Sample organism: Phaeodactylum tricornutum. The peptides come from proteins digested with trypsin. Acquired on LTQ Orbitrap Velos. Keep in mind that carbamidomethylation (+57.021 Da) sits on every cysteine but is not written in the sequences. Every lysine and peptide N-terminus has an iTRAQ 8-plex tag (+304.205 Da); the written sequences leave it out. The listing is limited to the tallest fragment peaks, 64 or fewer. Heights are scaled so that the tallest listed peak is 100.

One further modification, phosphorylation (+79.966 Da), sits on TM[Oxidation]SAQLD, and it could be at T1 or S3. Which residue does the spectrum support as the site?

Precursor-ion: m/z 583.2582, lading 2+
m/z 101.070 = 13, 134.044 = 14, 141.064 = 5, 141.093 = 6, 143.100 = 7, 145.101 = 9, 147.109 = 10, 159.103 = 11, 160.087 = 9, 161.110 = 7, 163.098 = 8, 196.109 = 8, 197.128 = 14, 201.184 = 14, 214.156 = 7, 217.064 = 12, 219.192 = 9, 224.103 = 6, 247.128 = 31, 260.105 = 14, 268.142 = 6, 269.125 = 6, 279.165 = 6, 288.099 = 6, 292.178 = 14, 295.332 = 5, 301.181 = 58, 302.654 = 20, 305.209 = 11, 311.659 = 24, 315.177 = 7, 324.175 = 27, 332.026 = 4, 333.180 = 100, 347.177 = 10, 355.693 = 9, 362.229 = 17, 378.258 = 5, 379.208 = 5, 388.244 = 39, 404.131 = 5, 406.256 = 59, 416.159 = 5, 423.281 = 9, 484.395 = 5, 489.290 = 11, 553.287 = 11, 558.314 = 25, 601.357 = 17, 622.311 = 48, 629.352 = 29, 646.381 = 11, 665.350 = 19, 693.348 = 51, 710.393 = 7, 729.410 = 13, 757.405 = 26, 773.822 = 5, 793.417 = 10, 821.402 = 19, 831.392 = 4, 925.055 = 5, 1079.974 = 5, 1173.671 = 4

When tested against b1 at 406.256 and b2 at 553.287, the placement at S3 holds and the placement at T1 does not. The modified site is S3, giving TM[Oxidation]S[Phospho]AQLD.

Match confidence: 0.98
Peak assignments:
  101.070 imm(Q)
  134.044 y1
  247.128 y2
  378.258 a1
  406.256 b1
  553.287 b2
  622.311 b3-H3PO4
  693.348 b4-H3PO4
  821.402 b5-H3PO4